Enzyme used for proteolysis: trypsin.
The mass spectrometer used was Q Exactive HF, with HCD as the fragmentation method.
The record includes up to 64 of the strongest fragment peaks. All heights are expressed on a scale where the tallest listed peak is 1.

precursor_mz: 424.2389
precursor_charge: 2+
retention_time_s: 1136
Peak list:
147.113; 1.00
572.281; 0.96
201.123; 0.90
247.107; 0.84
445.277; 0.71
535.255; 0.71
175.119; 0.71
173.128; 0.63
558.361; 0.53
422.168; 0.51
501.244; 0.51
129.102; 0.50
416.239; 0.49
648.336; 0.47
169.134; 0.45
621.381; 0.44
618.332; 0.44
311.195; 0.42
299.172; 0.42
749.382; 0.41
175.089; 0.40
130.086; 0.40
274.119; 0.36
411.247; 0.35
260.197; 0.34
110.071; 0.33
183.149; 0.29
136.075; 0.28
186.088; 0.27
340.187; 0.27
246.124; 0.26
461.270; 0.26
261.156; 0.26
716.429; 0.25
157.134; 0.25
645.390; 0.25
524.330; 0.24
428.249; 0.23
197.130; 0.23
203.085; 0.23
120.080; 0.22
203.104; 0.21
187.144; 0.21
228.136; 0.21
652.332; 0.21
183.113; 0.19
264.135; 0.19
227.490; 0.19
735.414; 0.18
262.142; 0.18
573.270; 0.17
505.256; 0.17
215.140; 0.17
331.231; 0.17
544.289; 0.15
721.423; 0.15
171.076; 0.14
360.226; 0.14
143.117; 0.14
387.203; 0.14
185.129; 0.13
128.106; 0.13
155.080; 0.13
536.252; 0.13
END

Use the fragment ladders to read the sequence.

Given a precursor m/z of 424.2389 and a charge of 2+, the neutral mass equals 846.463 Da.

Stepping through the y ions from the C-terminus, beginning from water plus a proton (19.018):
y1 147.113: +128.095 = K
y(n) 261.156: +114.043 = possibly N, or G + G
y(n) 360.226: +99.070 = V
y(n) 461.270: +101.044 = T
y(n) 645.390: +184.120 = maybe A + L/I; order not shown
y(n) 716.429: +71.039 = A
What remains between the final y ion and the whole peptide (MH+)? 131.04 = M

b ladder from the N-terminus, baseline proton = 1.007:
b2 203.085: +202.078 = maybe A + M, or D + S, or T + T; order not shown
b3 274.119: +71.034 = A
b4 387.203: +113.084 = L/I

These singly charged ions give only part of the sequence: MAALTV[114.043]K. Each L may be isoleucine.

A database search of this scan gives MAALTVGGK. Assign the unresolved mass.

114.043 = GG (calculated 114.043)
Its calculated mass is 846.463 Da, and the precursor gives 846.463.

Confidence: 99%
Peak identities: 129.10 (y1-H2O), 130.09 (y1-NH3), 147.11 (y1), 175.09 (a2), 203.09 (b2), 246.12 (a3), 261.16 (y3), 274.12 (b3), 360.23 (y4), 387.20 (b4), 461.27 (y5), 645.39 (y7), 716.43 (y8)